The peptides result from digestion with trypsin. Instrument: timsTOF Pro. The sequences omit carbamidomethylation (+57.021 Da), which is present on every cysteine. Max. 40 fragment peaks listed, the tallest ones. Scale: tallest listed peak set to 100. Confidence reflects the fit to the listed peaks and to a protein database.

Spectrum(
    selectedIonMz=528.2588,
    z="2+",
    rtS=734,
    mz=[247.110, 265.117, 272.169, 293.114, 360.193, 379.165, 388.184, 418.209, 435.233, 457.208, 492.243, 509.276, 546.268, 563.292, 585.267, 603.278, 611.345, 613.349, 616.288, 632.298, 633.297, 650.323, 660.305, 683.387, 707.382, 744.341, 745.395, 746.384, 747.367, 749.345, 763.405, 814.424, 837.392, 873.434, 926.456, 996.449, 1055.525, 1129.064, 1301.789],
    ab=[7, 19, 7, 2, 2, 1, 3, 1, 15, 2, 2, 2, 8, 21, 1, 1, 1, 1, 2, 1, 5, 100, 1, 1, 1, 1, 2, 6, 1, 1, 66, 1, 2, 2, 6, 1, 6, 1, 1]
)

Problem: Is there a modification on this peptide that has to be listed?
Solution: No reportable modification.

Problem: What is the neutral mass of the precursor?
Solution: Computed: 1054.503 Da. Method: (m/z − 1.00728) × 2.

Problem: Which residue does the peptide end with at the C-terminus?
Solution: Residue: arginine (R).

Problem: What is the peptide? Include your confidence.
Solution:
  EYLSQYPR [confident]

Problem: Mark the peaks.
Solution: 265.117 is a2, 272.169 is y2, 293.114 is b2, 388.184 is b3-H2O, 418.209 is y3-NH3, 435.233 is y3, 492.243 is int. YLSQ, 546.268 is y4-NH3, 563.292 is y4, 603.278 is b5-H2O, 633.297 is y5-NH3, 650.323 is y5, 745.395 is y6-H2O, 746.384 is y6-NH3, 763.405 is y6